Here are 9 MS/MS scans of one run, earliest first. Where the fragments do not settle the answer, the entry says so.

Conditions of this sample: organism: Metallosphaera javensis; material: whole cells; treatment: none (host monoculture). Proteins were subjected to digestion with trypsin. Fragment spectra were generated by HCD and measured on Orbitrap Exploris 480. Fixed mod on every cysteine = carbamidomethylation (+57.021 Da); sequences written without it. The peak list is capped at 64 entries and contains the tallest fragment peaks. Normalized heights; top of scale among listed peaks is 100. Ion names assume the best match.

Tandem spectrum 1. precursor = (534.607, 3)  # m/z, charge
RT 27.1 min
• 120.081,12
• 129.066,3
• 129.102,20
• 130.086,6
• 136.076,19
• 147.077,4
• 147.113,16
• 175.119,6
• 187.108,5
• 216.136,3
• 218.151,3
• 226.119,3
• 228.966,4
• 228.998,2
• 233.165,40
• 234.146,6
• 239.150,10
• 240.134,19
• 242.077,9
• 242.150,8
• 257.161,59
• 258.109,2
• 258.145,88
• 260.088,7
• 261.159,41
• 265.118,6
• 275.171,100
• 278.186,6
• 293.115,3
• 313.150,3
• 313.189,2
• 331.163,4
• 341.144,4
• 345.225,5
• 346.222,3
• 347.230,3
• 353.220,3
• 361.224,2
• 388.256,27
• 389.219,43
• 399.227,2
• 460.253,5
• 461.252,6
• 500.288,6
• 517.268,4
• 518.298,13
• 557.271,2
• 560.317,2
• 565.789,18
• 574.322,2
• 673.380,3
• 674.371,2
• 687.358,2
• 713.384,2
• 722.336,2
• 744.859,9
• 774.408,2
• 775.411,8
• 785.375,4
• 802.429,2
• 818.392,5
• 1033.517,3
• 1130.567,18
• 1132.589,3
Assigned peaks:
147.11  y1 +K
218.15  y2 +A
574.32  y5 +IDQ
818.39  y7 +DE
1033.52  y9 +SK
517.27  y9^2
1130.57  y10 +P
565.79  y10^2
687.36  y13^2 +GSV
744.86  y14^2 +N[Deamidated]
129.10  y1-H2O
130.09  y1-NH3
557.27  y10-NH3^2
258.15  a3
242.08  internal-N[Deamidated]GS-H2O
260.09  internal-N[Deamidated]GS
313.15  internal-SKD-H2O
313.19  internal-PSK
331.16  internal-SKD
Candidates, best first:
1) IN[Deamidated]GSVPSKDEIDQAK, 65%

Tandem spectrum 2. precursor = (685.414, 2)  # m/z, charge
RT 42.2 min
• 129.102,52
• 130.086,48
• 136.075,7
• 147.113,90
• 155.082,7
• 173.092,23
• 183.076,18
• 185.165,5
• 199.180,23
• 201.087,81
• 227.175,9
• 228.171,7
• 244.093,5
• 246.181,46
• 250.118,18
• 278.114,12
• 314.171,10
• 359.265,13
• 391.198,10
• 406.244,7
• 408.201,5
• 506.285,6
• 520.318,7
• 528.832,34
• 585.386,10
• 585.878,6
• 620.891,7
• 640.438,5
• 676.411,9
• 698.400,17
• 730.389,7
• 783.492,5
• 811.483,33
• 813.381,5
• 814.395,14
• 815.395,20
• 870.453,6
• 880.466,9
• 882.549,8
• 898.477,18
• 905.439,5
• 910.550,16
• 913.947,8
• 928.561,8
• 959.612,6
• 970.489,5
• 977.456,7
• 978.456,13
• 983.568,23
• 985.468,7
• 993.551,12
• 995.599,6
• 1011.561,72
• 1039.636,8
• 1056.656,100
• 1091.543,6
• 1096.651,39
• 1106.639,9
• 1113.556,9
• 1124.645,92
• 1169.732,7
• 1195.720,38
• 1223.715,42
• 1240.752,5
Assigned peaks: no ion series assigned
Candidates, best first: unidentified

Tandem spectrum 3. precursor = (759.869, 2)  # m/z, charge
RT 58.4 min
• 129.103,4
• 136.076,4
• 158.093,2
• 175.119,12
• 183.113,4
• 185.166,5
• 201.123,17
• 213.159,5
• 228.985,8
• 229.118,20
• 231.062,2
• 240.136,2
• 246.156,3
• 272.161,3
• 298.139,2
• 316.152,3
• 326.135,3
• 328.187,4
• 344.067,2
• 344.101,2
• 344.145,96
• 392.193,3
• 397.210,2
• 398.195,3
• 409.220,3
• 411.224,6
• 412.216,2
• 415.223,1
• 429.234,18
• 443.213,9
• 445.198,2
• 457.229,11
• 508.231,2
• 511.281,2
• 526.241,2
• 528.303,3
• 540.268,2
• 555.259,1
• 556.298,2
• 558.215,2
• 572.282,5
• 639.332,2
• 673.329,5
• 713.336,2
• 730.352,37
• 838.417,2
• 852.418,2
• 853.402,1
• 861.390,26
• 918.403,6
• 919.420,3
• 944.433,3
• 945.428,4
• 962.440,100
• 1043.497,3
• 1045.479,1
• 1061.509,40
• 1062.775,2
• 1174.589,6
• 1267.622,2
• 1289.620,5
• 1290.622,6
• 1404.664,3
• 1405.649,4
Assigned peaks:
175.12  y1 +R
246.16  y2 +A
409.22  y3 +Y
572.28  y4 +Y
673.33  y5 +T
730.35  y6 +G
861.39  y7 +M
962.44  y8 +T
1061.51  y9 +V
1174.59  y10 +L
1289.62  y11 +D
229.12  b2 +LD
344.15  b3 +D
457.23  b4 +L
556.30  b5 +V
158.09  y1-NH3
392.19  y3-NH3
555.26  y4-NH3
944.43  y8-H2O
1043.50  y9-H2O
326.14  b3-H2O
639.33  b6-H2O
201.12  a2
316.15  a3
429.23  a4
528.30  a5
185.17  internal-LV-CO
213.16  internal-LV
231.06  internal-DD
328.19  internal-DLV
443.21  internal-DDLV
136.08  imm Y
1290.62  y11 M+1
Candidates, best first:
1) LDDLVTMGTYYAR picked at isotope +1, 99%

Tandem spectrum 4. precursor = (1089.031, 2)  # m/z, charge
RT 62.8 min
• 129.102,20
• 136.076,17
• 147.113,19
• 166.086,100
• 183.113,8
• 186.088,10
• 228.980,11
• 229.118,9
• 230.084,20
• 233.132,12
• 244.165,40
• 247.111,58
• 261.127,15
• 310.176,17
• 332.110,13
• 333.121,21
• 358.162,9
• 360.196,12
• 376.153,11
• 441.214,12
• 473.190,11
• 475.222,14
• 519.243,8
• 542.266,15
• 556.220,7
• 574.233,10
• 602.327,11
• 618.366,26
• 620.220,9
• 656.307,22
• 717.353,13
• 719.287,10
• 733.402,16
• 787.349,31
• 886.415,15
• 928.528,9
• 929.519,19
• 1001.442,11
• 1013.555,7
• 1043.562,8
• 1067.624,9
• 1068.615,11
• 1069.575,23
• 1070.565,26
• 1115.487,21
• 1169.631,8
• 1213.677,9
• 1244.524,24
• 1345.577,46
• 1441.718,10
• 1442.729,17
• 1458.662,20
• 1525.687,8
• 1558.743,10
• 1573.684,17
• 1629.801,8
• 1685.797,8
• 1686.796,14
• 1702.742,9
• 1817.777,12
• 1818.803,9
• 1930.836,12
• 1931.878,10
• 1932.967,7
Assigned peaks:
147.11  y1 +K
618.37  y6
733.40  y7 +N[Deamidated]
929.52  y9 +PV
1043.56  y10 +N
1213.68  y12 +GI
1442.73  y14 +DN
186.09  b2 +GQ
333.12  b3 +M[Oxidation]
129.10  y1-H2O
1115.49  b11-NH3
Candidates, best first:
1) GQM[Oxidation]LTADDNGINPVN[Deamidated]GPFGIK picked at isotope +2, 50%

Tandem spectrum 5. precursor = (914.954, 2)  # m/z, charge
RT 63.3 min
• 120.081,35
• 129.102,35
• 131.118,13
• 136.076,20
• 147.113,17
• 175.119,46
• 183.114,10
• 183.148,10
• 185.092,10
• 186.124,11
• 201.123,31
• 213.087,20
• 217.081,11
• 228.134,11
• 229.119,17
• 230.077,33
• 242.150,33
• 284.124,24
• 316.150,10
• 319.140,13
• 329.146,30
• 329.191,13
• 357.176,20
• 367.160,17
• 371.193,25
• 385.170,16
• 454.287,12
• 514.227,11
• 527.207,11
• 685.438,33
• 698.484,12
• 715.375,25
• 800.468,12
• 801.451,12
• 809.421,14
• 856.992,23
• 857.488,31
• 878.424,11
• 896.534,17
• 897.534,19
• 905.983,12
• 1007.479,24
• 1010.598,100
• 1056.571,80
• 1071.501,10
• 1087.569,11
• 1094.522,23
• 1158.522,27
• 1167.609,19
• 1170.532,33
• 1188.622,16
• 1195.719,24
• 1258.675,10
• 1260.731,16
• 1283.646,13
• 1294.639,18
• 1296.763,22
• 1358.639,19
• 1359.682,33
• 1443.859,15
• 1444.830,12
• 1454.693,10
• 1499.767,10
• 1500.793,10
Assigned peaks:
175.12  y1 +R
1071.50  y9
1158.52  y10 +S
1358.64  y12 +SI
242.15  b2 +LQ
371.19  b3 +E
1094.52  y10-CH4SO
1294.64  y12-CH4SO
120.08  imm F
Candidates, best first:
1) LQEVSISGDFFVM[Oxidation]SPR picked at isotope +1, 65%

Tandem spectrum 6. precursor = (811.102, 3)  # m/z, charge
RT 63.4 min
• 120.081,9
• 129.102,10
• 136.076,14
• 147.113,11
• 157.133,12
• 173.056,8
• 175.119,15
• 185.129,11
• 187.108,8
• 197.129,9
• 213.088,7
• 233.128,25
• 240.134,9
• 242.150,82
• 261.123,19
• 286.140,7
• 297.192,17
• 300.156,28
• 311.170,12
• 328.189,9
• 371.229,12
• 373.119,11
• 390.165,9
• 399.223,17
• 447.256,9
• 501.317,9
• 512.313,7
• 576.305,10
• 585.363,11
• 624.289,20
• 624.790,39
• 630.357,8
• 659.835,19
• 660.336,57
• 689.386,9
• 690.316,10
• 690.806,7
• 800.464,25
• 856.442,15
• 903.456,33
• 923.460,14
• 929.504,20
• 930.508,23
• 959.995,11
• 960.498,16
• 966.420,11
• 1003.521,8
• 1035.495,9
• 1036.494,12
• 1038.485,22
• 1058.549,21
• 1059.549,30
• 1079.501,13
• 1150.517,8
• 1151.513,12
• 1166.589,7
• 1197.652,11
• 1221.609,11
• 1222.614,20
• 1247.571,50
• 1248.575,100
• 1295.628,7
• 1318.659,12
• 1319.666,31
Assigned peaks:
175.12  y1 +R
923.46  y8
1038.49  y9 +D
1166.59  y10 +K
1295.63  y11 +E
903.46  y17^2
960.00  y18^2 +L
185.13  b2 +LA
300.16  b3 +D
399.22  b4 +V
512.31  b5 +I
157.13  a2
371.23  a4
120.08  imm F
960.50  y18^2 M+1
Candidates, best first:
1) LADVILPAAASLEKDGTFVNTER picked at isotope +1, 90%

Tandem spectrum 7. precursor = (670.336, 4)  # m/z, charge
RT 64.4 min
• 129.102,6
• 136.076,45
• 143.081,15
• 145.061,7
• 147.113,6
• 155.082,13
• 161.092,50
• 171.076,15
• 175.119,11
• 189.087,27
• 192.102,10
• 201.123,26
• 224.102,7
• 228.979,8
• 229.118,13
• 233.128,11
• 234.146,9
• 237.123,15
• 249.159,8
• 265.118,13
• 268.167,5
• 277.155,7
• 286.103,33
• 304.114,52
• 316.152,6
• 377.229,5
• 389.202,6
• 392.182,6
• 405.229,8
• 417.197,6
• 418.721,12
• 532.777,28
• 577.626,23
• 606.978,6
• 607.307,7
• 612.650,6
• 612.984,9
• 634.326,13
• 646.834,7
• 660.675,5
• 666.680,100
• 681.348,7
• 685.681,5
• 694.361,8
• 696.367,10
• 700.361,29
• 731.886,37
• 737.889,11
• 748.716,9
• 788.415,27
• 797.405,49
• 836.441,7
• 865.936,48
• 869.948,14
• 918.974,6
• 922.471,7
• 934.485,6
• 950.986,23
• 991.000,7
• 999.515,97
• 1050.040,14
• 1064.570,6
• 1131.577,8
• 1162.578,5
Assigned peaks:
175.12  y1 +R
836.44  y7
418.72  y7^2
532.78  y9^2 +LD
646.83  y11^2 +LD
696.37  y12^2 +V
731.89  y13^2 +A
797.41  y14^2 +M
865.94  y15^2 +H
577.63  y15^3
922.47  y16^2 +I
950.99  y17^2 +G
634.33  y17^3
999.52  y18^2 +P
666.68  y18^3
1050.04  y19^2 +T
700.36  y19^3
1131.58  y20^2 +Y
189.09  b2 +TS
304.11  b3 +D
417.20  b4 +L
788.42  y14-H2O^2
991.00  y18-NH3^2
171.08  b2-H2O
286.10  b3-H2O
161.09  a2
155.08  internal-PG
201.12  internal-DL-CO
229.12  internal-DL
237.12  internal-YT-CO
249.16  internal-LY-CO
265.12  internal-YT
268.17  internal-PGI
277.16  internal-LY
316.15  internal-SDL
392.18  internal-DLY
405.23  internal-PGIH
607.31  internal-PGIHMA
136.08  imm Y
Candidates, best first:
1) TSDLYTPGIHMAVLDLDKET[Formyl]GFAR, 80%

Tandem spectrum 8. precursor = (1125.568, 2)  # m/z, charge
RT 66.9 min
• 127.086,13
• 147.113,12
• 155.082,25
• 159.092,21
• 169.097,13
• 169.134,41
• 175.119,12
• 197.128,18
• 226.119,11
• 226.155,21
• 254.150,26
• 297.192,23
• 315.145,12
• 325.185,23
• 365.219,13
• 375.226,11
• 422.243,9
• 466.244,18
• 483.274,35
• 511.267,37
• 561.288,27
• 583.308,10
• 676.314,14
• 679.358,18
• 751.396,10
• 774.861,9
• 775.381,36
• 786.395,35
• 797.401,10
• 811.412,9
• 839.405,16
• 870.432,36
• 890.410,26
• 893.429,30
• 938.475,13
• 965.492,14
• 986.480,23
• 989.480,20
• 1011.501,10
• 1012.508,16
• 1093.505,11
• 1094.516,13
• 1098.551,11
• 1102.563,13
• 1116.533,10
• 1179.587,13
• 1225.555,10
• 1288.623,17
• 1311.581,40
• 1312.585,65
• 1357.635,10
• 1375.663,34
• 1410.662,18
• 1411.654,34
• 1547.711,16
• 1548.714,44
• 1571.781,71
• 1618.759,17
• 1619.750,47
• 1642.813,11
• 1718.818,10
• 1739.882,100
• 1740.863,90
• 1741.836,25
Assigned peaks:
147.11  y1 +K
375.23  y3 +VE
561.29  y5 +GE
676.31  y6 +N[Deamidated]
775.38  y7 +V
890.41  y8 +D
989.48  y9 +V
1102.56  y10 +I
1288.62  y12 +GE
1375.66  y13 +S
1571.78  y15 +PV
786.40  y15^2
1642.81  y16 +A
1739.88  y17 +P
870.43  y17^2
315.15  b3 +WAG
511.27  b5 +PV
679.36  b7 +PA
1357.64  y13-H2O
483.27  a5
226.12  internal-AGP
254.15  internal-GPV
325.19  internal-AGPV
365.22  internal-PVPA
583.31  internal-PVSGEI
159.09  imm W
Candidates, best first:
1) WAGPVPAPVSGEIVDVN[Deamidated]GEVEK, 99%

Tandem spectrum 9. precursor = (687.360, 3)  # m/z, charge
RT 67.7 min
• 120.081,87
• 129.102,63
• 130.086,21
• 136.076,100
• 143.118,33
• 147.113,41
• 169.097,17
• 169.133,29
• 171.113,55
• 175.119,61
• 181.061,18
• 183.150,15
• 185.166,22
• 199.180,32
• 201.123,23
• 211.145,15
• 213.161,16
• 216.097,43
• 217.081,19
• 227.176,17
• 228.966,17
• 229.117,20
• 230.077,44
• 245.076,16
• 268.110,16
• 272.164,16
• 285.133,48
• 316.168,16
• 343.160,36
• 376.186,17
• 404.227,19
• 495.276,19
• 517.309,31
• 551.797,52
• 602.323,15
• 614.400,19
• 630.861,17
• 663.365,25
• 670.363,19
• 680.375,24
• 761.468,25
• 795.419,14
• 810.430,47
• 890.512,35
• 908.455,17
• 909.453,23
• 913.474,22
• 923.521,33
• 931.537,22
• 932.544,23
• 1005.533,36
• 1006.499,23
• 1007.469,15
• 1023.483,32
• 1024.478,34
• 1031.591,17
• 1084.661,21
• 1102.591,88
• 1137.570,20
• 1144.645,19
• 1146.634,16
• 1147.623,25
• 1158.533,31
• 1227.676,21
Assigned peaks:
175.12  y1 +R
404.23  y3 +TQ
517.31  y4 +L
680.38  y5 +Y
909.45  y7 +NN[Deamidated]
1024.48  y8 +D
1137.57  y9 +L
285.13  b2 +FH
495.28  b4 +PL
663.37  b6 +PA
810.43  b7 +F
923.52  b8 +L
316.17  internal-PAF
343.16  internal-LDN
120.08  imm F
136.08  imm Y
Candidates, best first:
1) FHPLPAFLLDNN[Deamidated]YLTQR, 55%
2) FHPLPAFLLDN[Deamidated]NYLTQR, 40%
The fragments leave the site open.